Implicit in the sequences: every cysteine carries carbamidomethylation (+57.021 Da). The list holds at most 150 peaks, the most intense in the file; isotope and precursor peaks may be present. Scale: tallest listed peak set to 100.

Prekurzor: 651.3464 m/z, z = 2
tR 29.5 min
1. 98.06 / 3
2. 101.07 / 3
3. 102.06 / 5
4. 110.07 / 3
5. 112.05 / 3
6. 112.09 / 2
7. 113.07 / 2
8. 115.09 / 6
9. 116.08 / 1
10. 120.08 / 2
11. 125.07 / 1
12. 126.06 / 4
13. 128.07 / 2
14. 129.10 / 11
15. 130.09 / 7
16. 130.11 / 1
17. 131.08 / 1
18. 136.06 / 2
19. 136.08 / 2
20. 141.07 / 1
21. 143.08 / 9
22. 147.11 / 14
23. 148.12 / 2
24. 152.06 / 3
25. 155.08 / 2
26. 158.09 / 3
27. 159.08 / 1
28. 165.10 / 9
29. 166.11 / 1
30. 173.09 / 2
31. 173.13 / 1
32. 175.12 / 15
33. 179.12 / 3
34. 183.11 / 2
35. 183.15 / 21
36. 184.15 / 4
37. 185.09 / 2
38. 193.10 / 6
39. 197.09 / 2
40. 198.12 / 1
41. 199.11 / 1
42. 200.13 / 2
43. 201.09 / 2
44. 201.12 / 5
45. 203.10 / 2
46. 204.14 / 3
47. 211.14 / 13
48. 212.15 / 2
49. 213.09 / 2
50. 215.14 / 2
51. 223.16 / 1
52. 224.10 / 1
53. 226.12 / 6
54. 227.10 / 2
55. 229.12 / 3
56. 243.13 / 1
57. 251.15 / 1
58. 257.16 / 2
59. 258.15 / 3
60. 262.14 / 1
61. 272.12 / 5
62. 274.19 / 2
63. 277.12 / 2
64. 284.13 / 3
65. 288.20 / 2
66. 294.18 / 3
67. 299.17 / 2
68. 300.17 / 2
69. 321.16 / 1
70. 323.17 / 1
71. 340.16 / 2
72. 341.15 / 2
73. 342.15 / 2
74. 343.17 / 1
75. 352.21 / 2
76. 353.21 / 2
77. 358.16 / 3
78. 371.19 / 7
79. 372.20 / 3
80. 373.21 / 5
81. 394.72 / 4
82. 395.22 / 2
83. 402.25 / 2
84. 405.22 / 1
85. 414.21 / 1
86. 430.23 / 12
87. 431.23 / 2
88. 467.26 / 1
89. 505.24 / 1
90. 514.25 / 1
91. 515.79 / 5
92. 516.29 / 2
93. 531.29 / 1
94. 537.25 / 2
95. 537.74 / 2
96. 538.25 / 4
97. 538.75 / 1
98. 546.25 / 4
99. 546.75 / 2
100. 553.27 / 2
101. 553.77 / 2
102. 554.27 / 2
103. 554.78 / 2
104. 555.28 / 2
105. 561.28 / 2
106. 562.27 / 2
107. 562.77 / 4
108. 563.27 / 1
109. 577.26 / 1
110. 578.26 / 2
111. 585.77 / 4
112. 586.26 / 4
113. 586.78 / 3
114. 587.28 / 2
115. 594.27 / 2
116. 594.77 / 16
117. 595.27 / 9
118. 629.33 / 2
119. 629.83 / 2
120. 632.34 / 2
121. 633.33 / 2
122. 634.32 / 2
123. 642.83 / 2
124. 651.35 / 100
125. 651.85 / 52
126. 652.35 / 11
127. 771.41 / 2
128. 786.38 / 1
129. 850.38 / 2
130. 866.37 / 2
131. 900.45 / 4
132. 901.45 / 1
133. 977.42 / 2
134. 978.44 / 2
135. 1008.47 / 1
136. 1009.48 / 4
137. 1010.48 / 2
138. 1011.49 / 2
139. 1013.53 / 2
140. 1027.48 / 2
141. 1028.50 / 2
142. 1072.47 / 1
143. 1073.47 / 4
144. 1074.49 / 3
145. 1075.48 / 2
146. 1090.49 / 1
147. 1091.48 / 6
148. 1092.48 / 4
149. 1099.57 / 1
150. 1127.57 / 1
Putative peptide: AAELERTEQVR - very high
Elemental formula: C53H92N18O20 | Calculated monoisotopic mass: 1300.6735 Da | Precursor error: +3.6 ppm | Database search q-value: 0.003 | Taxon: Caenorhabditis elegans | Precursor neutral mass: 1300.678 Da | Peptide ends: one end was not made by the enzyme | Residues the ladder does not order: L4-E5
Peak identities: 175.12 y1, 274.19 y2, 402.25 y3, 531.29 y4, 632.34 y5, 394.72 y6(2+), 515.79 y8(2+), 143.08 b2, 272.12 b3, 514.25 b5, 771.41 b7, 900.45 b8, 1028.50 b9, 1127.57 b10, 158.09 y1-NH3, 257.16 y2-NH3, 1013.53 y8-NH3, 125.07 b2-H2O, 115.09 a2, 1099.57 a10, 642.83 precursor-NH3(2+), 651.35 precursor(2+), 101.07 immonium Q, 102.06 immonium E, 112.09 immonium R-NH3, 395.22 y6(2+)+i, 516.29 y8(2+)+i, 651.85 precursor(2+)+i, 652.35 precursor(2+)+2i, 901.45 b8+i

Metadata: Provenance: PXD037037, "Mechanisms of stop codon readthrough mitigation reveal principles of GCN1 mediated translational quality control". The study's record names Caenorhabditis elegans and Homo sapiens. Digestion protease: trypsin. The peptide ions were fragmented by HCD; the mass spectrometer was Q Exactive HF.